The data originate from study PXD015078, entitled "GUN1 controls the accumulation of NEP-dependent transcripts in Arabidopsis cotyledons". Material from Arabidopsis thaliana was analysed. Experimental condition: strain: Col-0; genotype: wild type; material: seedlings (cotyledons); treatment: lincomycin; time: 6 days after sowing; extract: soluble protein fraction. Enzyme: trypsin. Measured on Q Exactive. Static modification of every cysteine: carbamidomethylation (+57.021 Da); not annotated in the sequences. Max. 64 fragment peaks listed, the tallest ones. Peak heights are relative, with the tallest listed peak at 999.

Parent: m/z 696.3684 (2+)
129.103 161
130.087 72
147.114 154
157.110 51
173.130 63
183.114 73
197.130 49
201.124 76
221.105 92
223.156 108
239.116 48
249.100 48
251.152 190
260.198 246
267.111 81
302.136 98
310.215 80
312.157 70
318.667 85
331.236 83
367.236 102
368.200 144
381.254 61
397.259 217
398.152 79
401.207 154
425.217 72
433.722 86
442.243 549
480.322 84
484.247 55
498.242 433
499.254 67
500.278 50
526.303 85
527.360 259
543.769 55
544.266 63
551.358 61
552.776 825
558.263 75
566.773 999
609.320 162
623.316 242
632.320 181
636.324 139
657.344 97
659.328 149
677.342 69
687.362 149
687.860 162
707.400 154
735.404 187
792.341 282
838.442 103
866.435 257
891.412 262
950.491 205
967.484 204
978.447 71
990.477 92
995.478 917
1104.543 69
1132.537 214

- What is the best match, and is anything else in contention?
  * RGLDGHVMEHLK	0.99

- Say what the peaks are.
  129.10 y1-H2O | 130.09 y1-NH3 | 147.11 y1 | 223.16 int HL-CO | 239.12 int EH-CO | 249.10 int EH-H2O | 251.15 int HL | 260.20 y2 | 267.11 int EH | 318.67 b6++ | 368.20 b7++ | 397.26 y3 | 398.15 int MEH | 425.22 b4-NH3 | 433.72 b8++ | 442.24 b4 | 498.24 b9++ | 526.30 y4 | 558.26 b10-NH3++ | 566.77 b10++ | 623.32 b11++ | 636.32 b6 | 657.34 y5 | 687.36 precursor-H2O++ | 687.86 precursor-NH3++ | 838.44 a8 | 866.44 b8 | 950.49 y8 | 967.48 a9 | 978.45 b9-NH3 | 995.48 b9 | 1104.54 a10 | 1132.54 b10

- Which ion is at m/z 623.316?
  The ion b11++ gives the peak at m/z 623.316; it corresponds to the first 11 residues (RGLDGHVMEHL), charge 2+.